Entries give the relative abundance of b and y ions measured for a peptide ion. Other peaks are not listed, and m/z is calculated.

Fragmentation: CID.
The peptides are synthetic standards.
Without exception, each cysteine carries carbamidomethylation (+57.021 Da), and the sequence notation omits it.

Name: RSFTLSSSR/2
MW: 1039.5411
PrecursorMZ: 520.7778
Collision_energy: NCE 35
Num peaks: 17
175.119 34 y1
244.140 7 b2
262.151 7 y2
303.174 2 b5 2+
349.183 5 y3
391.209 11 b3
433.722 9 b8 2+
436.215 16 y4
492.257 20 b4
549.299 29 y5
605.341 39 b5
650.347 21 y6
692.373 38 b6
779.405 32 b7
797.415 45 y7
866.437 62 b8
884.447 100 y8

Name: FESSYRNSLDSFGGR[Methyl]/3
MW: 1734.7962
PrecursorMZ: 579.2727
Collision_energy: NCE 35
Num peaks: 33
189.135 3 y1
246.156 1 y2
269.143 1 y5 2+
277.118 21 b2
303.178 15 y3
326.656 1 y6 2+
364.150 4 b3
383.198 2 y7 2+
385.677 2 b6 2+
442.698 2 b7 2+
450.246 17 y4
451.182 4 b4
483.736 3 y9 2+
486.215 6 b8 2+
537.278 25 y5
542.757 25 b9 2+
561.786 30 y10 2+
600.270 16 b10 2+
614.246 2 b5
643.318 8 y11 2+
643.786 19 b11 2+
652.305 37 y6
686.834 16 y12 2+
717.320 10 b12 2+
730.350 100 y13 2+
765.389 3 y7
770.347 2 b6
774.342 2 b14 2+
794.871 9 y14 2+
852.421 1 y8
884.390 2 b7
971.422 2 b8
1084.506 1 b9

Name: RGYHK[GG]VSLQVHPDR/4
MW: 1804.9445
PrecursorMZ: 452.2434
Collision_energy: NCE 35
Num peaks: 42
175.119 18 y1
194.103 3 y3 2+
214.130 1 b2
251.133 3 y6 3+
257.630 10 b4 2+
262.632 9 y4 2+
288.828 1 y7 3+
290.146 3 y2
312.167 2 y5 2+
314.835 1 b7 3+
350.861 2 y9 3+
352.530 9 b8 3+
376.196 3 y6 2+
377.193 14 b3
378.699 44 b5 2+
387.199 100 y3
395.216 6 b9 3+
428.233 40 b6 2+
431.574 29 y10 3+
432.738 35 y7 2+
471.749 6 b7 2+
473.925 27 b11 3+
476.254 43 y8 2+
477.260 8 y11 3+
506.276 5 b12 3+
514.252 37 b4
524.258 30 y4
525.788 33 y9 2+
528.291 9 b8 2+
531.615 23 y12 3+
544.618 12 b13 3+
550.622 8 y13 3+
592.320 38 b9 2+
623.326 12 y5
641.854 36 b10 2+
646.857 19 y10 2+
710.384 2 b11 2+
751.385 5 y6
756.390 2 b5
855.458 2 b6
864.469 1 y7
951.501 2 y8

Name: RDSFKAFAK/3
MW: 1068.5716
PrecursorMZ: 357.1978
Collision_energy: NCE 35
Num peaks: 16
147.113 14 y1
183.113 9 y3 2+
218.150 14 y2
272.135 61 b2
282.679 14 y5 2+
317.669 11 b5 2+
365.218 21 y3
399.729 100 y7 2+
426.722 27 b7 2+
436.255 80 y4
457.243 6 y8 2+
462.240 44 b8 2+
506.236 70 b4
564.350 12 y5
634.331 11 b5
705.368 12 b6